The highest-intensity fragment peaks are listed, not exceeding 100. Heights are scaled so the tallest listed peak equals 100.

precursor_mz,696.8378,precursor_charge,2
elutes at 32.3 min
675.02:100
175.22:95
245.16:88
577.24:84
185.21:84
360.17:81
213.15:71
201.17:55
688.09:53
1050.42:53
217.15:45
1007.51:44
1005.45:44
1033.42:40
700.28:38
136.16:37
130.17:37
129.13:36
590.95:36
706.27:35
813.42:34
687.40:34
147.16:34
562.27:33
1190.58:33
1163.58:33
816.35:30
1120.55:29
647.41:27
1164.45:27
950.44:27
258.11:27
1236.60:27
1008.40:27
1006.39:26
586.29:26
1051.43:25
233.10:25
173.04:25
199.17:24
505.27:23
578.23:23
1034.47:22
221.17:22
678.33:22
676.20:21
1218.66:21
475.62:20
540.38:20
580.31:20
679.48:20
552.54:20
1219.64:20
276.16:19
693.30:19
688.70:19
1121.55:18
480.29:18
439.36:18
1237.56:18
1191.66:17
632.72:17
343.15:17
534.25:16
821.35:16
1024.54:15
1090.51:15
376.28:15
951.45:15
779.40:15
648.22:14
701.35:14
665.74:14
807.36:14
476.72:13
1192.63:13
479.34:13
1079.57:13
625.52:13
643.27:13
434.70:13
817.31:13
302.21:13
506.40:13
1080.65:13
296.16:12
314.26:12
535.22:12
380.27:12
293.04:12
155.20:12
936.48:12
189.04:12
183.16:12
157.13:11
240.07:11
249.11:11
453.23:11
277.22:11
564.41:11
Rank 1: VLIGGDETPEGQR + a sodium ion in place of a proton (+21.982 Da) (site open)
How sure: very likely
From protein: UDP-glucose 6-dehydrogenase (UGDH, O60701)
Protein's organism: Homo sapiens
Neutral mass: 1391.661 Da
Ion assignments:
175.22 y1
185.21 a2
213.15 b2
343.15 y3-NH3
360.17 y3
534.25 y10^2
577.24 b6
578.23 b6 13C
586.29 y5
590.95 y11^2
647.41 y12^2
678.33 a7
687.40 y6
688.09 prec-H2O^2
706.27 b7
779.40 a8
807.36 b8
816.35 y7
817.31 y7 13C
1033.42 b10
1034.47 b10 13C
1090.51 b11
1218.66 b12
1219.64 b12 13C

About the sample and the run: The analysed material came from Homo sapiens. Sample conditions: run type: fraction series; strain: HCCLM3; material: cultured cells; health: hepatocellular carcinoma; medium: DMEM with 10% fetal bovine serum; extract: whole-cell lysate tryptic peptides, high-pH reversed-phase fractionated; fraction: 1. Protease: trypsin. Data were collected with HCD fragmentation on Q Exactive HF. Expect fragment mass errors of up to 0.5 m/z.